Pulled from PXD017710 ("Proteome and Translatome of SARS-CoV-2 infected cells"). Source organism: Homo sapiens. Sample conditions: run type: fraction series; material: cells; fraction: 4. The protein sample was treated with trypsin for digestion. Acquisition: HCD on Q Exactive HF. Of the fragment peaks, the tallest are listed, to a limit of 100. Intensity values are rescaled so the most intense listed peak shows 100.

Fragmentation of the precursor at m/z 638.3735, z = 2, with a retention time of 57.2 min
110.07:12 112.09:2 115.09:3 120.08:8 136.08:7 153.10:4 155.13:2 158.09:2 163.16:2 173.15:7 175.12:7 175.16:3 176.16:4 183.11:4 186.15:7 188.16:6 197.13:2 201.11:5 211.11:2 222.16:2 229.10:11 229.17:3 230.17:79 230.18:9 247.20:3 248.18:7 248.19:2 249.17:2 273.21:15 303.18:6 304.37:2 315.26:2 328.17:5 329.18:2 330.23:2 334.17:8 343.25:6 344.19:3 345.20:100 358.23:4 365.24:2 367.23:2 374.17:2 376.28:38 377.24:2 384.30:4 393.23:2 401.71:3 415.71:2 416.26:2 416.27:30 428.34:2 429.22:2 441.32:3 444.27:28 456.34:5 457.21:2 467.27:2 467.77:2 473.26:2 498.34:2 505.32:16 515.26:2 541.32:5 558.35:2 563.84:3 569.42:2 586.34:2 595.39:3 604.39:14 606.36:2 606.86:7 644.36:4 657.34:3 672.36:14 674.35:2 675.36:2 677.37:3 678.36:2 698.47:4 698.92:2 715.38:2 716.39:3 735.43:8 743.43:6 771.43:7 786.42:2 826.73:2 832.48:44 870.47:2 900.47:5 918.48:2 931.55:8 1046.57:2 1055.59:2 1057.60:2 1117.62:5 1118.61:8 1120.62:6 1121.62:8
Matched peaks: 376.28 y_1, 505.32 y_2, 604.39 y_3, 735.43 y_4, 832.48 y_5, 931.55 y_6, 345.20 b_1, 444.27 b_2, 541.32 b_3, 672.36 b_4, 771.43 b_5, 900.47 b_6, 416.27 a_2, 644.36 a_4, 743.43 a_5, 197.13 int. VP, 201.11 int. PM-28, 229.10 int. PM, 328.17 int. VPM, 457.21 int. PMVE, 230.17 cleaved tag
Peptide candidates:
1. (tmt)-DVPMVEK(tmt) (99%)
Calculated monoisotopic mass: 1274.7310 Da | Matched intensity: 60% | Cleavages seen: 6 of 6 | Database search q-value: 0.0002 | Observed mass: 1274.732 Da